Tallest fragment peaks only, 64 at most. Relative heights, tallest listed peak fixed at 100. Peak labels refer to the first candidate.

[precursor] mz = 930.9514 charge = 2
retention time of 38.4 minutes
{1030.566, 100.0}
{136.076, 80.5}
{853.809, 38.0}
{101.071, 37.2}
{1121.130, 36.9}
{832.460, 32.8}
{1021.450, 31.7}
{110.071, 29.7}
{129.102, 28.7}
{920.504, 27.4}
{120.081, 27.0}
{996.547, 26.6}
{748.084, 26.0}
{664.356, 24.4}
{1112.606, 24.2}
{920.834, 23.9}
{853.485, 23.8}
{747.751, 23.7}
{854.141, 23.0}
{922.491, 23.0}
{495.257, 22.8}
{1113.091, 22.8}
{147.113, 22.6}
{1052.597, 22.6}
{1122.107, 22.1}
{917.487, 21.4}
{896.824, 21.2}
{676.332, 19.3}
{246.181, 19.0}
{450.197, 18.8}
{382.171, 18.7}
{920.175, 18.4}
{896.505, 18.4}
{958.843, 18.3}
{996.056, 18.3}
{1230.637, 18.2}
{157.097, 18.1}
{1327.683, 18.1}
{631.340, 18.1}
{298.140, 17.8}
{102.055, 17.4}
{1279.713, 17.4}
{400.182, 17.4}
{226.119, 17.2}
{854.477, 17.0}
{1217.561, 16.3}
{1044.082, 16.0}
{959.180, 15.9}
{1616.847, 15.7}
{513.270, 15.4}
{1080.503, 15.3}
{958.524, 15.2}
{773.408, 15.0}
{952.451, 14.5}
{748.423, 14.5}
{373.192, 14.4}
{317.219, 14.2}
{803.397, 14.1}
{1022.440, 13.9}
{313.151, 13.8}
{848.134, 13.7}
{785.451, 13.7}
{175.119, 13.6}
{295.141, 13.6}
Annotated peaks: 175.119 -> y1 +R, 952.451 -> y8, 1080.503 -> y9 +Q, 1217.561 -> y10 +H, 101.071 -> imm. Q, 102.055 -> imm. E, 110.071 -> imm. H
What it could be:
#1 KEISWHQALAMMMER 90%
Modifications: none | Formula: C80H129N23O22S3 | Matched intensity: 10% | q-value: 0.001 | Precursor neutral mass: 1859.888 Da

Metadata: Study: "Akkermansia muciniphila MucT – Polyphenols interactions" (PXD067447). The sample comes from Akkermansia muciniphila ATCC BAA-835. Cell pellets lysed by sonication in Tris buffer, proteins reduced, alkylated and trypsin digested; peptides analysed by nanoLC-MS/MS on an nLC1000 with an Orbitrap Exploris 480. Experimental condition: strain: MucT (ATCC BAA-835); material: cells; medium: basal medium; treatment: vehicle control; time: 12 h. The digest was prepared with trypsin. MS instrument: Orbitrap Exploris 480 | fragmentation: HCD.